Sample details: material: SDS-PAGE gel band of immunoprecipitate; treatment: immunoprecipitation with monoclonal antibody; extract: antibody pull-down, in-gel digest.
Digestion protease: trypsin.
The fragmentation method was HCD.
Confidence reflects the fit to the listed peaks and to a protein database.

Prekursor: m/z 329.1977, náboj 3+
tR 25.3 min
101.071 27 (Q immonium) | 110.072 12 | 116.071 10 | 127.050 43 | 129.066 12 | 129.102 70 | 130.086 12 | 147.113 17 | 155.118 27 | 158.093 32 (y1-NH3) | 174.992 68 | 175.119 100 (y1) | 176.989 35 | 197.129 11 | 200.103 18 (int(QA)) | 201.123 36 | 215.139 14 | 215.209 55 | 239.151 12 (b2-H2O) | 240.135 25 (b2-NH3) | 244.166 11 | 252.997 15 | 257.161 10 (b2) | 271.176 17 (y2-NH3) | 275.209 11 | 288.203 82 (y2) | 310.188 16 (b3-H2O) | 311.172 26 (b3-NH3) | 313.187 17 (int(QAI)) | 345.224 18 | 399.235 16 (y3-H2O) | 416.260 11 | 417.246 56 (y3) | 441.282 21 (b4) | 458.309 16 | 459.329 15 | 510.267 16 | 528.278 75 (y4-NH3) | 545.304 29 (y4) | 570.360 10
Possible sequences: {"KQAIQELR": "99%"}
PTMs: none
Formula: C42H76N14O13
Calculated mass: 984.5716 Da
Cleavages seen: 5 of 7
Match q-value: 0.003
Source protein: Large ribosomal subunit protein mL38 (MRPL38, Q96DV4)
Position in protein: 107-114
Organism: Homo sapiens
Residues whose order the peaks leave open: K1-Q2, A3-I4